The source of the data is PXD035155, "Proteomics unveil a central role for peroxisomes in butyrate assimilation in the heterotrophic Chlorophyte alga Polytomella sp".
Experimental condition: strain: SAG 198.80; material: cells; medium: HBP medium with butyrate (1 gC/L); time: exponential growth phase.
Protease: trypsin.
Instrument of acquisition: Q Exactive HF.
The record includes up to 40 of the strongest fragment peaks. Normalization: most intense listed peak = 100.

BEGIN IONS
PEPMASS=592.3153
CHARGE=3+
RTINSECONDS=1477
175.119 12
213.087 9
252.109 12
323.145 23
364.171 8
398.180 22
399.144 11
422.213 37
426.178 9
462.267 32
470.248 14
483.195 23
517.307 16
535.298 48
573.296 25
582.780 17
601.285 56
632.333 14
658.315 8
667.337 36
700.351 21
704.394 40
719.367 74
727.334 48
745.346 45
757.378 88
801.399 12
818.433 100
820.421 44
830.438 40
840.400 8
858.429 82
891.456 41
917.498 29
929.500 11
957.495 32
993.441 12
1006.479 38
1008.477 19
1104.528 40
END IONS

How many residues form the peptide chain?
16 residues in total.

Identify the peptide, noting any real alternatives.
RDDVTASLVVSDQTLR
How sure: secure

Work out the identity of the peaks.
y1 = 175.119, y4 = 517.307, y5 = 632.333, y6 = 719.367, y7 = 818.433, y8 = 917.498, b6 = 658.315, b7 = 745.346, b8 = 858.429, b9 = 957.495, y7-17 = 801.399, b7-18 = 727.334, b7-18(2+) = 364.171, b9-18(2+) = 470.248, a8 = 830.438, a9 = 929.500

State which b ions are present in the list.
b6, b7, b8 and b9.